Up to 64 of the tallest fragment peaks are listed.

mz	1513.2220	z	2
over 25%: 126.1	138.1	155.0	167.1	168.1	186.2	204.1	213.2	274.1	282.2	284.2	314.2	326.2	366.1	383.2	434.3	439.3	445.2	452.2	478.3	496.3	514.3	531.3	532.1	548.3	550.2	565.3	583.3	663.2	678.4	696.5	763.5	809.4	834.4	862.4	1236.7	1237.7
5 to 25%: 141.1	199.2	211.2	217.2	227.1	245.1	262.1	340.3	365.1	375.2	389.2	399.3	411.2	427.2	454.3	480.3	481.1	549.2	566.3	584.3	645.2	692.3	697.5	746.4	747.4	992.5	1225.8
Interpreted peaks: none
Putative peptide: unidentified
Observed mass: 3024.429 Da

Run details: organism=Mus musculus. The instrument in this experiment was Orbitrap Fusion Lumos. Fragment masses are of low resolution, good to about 0.5 m/z.